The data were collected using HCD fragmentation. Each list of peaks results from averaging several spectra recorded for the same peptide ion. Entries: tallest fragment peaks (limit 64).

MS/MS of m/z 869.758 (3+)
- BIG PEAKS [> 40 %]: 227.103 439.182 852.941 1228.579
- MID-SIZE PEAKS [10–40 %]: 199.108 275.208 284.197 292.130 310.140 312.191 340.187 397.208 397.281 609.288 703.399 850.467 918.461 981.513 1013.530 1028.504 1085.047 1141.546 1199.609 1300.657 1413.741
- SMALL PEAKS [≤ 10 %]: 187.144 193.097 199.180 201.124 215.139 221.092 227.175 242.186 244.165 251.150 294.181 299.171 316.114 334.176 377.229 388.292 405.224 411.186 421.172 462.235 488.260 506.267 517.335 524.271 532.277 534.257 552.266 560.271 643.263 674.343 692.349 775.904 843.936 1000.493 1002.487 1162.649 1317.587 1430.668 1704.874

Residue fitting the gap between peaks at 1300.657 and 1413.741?
Spacing 113.084 -> leucine or isoleucine (L/I), residue mass 113.084.

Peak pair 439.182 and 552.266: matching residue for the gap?
gap=113.084; residue=leucine or isoleucine (L/I); residue mass=113.084

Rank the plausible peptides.
Q[Gln->pyro-Glu]TPEIGYMPGHLTWYFGEELKK
Estimated probability: 99%

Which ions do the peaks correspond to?
275.208 -> y_2; 388.292 -> y_3; 517.335 -> y_4; 703.399 -> y_6; 850.467 -> y_7; 1013.530 -> y_8; 1199.609 -> y_9; 1300.657 -> y_10; 1413.741 -> y_11; 775.904 -> y_12^2+; 1704.874 -> y_14; 852.941 -> y_14^2+; 918.461 -> y_15^2+; 1028.504 -> y_17^2+; 1085.047 -> y_18^2+; 310.140 -> b_3; 439.182 -> b_4; 552.266 -> b_5; 609.288 -> b_6; 843.936 -> y_14-H2O^2+; 292.130 -> b_3-H2O; 421.172 -> b_4-H2O; 534.257 -> b_5-H2O; 411.186 -> a_4; 524.271 -> a_5; 187.144 -> int LT-CO; 193.097 -> int GY-CO; 199.108 -> int TP; 215.139 -> int LT; 221.092 -> int GY; 227.103 -> int PE; 242.186 -> int LK; 251.150 -> int HL; 316.114 -> int GEE; 334.176 -> int IGY; 340.187 -> int PEI; 397.208 -> int PEIG; 405.224 -> int PGHL; 506.267 -> int PGHLT; 560.271 -> int PEIGY; 692.349 -> int PGHLTW

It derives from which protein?
Protein/nucleic acid deglycase 1 (hchA, P31658), residues 216 to 237.

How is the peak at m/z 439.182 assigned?
m/z 439.182 corresponds to b_4, i.e. the first 4 residues (QTPE), charge 1+.

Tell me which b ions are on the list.
b3, b4, b5 and b6.

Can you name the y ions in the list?
y2, y3, y4, y6, y7, y8, y9, y10, y11, y12, y14, y15, y17 and y18.